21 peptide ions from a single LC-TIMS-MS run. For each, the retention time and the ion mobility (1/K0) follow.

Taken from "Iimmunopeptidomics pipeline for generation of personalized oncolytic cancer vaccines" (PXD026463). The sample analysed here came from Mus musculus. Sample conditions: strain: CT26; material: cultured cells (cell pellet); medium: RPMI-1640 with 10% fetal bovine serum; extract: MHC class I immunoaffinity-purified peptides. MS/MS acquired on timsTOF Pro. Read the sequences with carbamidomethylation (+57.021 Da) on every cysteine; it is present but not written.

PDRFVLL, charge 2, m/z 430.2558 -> 1/K0 0.819, RT 23.3 min
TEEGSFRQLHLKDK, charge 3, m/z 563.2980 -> 1/K0 0.847, RT 10.8 min
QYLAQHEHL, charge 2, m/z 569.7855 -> 1/K0 0.954, RT 11.2 min
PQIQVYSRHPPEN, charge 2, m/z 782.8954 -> 1/K0 1.085, RT 12.4 min
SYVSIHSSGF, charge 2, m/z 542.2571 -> 1/K0 0.899, RT 16.9 min
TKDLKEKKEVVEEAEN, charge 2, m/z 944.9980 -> 1/K0 1.159, RT 9.2 min
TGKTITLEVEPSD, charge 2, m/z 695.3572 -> 1/K0 0.997, RT 17.8 min
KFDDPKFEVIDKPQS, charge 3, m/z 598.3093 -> 1/K0 0.907, RT 16.3 min
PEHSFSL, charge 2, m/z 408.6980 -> 1/K0 0.780, RT 15.9 min
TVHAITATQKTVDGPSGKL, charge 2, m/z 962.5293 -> 1/K0 1.268, RT 12.8 min
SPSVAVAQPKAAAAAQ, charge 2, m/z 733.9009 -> 1/K0 1.046, RT 13.1 min
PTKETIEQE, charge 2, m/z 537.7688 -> 1/K0 0.871, RT 13.6 min
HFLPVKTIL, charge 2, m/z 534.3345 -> 1/K0 0.896, RT 20.7 min
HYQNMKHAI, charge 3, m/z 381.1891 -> 1/K0 0.773, RT 1.7 min
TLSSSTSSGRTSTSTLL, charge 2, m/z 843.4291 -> 1/K0 1.112, RT 15.6 min
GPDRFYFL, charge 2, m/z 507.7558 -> 1/K0 0.878, RT 24.6 min
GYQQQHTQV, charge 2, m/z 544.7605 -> 1/K0 0.887, RT 3.9 min
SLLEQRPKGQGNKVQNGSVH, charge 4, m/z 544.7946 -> 1/K0 0.917, RT 9.7 min
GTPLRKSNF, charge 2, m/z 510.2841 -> 1/K0 0.872, RT 9.4 min
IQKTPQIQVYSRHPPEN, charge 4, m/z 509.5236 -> 1/K0 0.839, RT 12.3 min
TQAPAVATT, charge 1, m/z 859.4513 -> 1/K0 1.088, RT 12.0 min